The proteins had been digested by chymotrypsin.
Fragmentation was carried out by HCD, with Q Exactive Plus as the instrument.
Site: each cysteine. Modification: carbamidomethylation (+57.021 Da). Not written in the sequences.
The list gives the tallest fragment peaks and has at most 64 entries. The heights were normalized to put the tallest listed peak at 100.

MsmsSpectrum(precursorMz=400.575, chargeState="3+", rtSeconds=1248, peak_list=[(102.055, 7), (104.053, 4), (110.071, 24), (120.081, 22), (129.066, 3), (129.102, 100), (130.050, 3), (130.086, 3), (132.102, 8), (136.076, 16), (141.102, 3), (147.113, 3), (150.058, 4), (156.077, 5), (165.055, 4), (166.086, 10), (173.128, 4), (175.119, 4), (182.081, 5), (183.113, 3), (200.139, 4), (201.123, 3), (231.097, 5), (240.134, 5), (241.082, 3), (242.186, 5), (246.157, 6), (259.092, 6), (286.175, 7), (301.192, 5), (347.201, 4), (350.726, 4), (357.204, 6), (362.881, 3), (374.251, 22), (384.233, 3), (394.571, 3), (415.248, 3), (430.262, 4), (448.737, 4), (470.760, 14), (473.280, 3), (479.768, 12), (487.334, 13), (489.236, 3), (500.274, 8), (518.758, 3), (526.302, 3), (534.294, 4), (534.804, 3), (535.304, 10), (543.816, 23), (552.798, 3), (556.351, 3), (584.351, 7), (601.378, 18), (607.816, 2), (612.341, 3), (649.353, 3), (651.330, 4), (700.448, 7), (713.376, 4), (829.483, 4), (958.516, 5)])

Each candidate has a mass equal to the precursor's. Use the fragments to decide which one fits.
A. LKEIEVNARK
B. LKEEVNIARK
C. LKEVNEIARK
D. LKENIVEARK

B, peptide LKEEVNIARK. Per candidate, the matched b and y ions number 8 for A, 14 for B, 11 for C and 8 for D.

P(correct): 0.99
Ions assigned: 147.113 y1 | 374.251 y3 | 487.334 y4 | 601.378 y5 | 301.192 y5++ | 700.448 y6 | 350.726 y6++ | 829.483 y7 | 415.248 y7++ | 479.768 y8++ | 543.816 y9++ | 362.881 y9+++ | 242.186 b2 | 500.274 b4 | 713.376 b6 | 129.102 y1-H2O | 130.086 y1-NH3 | 584.351 y5-NH3 | 470.760 y8-H2O++ | 534.804 y9-H2O++ | 535.304 y9-NH3++ | 394.571 parent-H2O+++ | 102.055 imm E